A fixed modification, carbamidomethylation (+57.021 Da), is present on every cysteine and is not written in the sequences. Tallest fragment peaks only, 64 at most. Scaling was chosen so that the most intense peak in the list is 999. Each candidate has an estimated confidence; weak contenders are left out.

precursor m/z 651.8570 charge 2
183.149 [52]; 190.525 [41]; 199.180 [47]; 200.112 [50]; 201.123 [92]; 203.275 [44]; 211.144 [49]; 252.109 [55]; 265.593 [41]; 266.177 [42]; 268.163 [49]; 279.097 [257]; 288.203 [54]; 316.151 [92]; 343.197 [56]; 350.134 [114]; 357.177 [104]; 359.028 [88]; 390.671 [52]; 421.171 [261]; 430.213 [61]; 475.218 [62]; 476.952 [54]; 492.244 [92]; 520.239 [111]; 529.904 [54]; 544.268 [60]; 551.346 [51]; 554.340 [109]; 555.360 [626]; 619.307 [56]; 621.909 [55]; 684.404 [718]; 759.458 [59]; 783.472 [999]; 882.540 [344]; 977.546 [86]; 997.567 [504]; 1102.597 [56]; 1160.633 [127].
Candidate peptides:
1. AAYDVVEPVALR: 0.99
Formula: C59H95N15O18; Matched intensity: 72%; Bond coverage: 7 of 11; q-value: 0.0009; Measured neutral mass: 1301.699 Da; Specificity: one end was not made by the enzyme
Peaks accounted for:
* 783.472 = y7
* 684.404 = y6
* 555.360 = y5
* 997.567 = y9
* 882.540 = y8
* 421.171 = b4
* 279.097 = YD internal
* 1160.633 = y10
* 350.134 = AYD internal
* 520.239 = b5
* 492.244 = a5
* 619.307 = b6
* 288.203 = y2

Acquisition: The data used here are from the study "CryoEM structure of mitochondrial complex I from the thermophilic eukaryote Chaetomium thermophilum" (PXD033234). Taxonomy: Thermochaetoides thermophila. Conditions of this sample: material: purified mitochondrial complex I. Proteins were proteolysed with trypsin. Peptides were fragmented with HCD and the spectra were recorded on Orbitrap Fusion Lumos.